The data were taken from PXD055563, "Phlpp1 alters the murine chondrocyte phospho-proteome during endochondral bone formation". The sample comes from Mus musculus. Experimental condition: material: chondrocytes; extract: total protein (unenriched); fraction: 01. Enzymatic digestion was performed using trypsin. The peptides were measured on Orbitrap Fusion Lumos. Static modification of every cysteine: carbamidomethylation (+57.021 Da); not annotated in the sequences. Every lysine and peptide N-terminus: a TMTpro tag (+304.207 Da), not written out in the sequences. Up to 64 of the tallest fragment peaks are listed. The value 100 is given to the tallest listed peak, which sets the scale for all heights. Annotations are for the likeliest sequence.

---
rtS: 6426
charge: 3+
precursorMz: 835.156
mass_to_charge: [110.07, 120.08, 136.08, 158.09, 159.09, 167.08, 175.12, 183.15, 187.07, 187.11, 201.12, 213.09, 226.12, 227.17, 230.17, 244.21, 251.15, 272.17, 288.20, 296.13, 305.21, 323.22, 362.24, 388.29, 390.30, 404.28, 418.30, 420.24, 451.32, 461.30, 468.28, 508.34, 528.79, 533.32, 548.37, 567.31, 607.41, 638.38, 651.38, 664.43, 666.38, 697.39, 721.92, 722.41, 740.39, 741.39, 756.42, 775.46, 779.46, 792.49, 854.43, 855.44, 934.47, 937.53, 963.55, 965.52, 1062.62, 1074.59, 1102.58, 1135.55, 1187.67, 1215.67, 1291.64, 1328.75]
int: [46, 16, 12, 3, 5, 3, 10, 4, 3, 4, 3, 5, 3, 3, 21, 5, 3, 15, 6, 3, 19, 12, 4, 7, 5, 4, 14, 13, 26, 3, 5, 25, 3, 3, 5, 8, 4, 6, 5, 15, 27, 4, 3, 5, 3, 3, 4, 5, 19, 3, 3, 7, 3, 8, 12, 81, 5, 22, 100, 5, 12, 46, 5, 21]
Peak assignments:
- y(1) +K, 451.32
- y(2) +G, 508.34
- y(3) +V, 607.41
- y(4) +G, 664.43
- y(5) +Q, 792.49
- y(7) +GN, 963.55
- y(8) +V, 1062.62
- b(1) +D, 420.24
- b(2) +F, 567.31
- b(3) +V, 666.38
- b(4) +L, 779.46
- b(6) +GE, 965.52
- b(7) +H, 1102.58
- b(8) +L, 1215.67
- b(9) +L, 1328.75
- y(5)-NH3, 775.46
- a(3), 638.38
- a(6), 937.53
- a(7), 1074.59
- a(8), 1187.67
- int GE, 187.07
- int LL, 227.17
- int HL, 251.15
- imm(H), 110.07
- imm(F), 120.08
- tag ion, 305.21
Top candidate: DFVLGEHLLLVGNQGVGK
Probability correct: 99%
PTMs: only the fixed ones
Chemical formula: C102[13C]14H189N25[15N]4O31
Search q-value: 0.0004
Protein match: von Willebrand factor A domain-containing protein 8 (Vwa8, Q8CC88)
Position in protein: 769-786
Protein's organism: Mus musculus
Observed mass: 2502.446 Da
Stretches of unproven order: G5-E6, G12-N13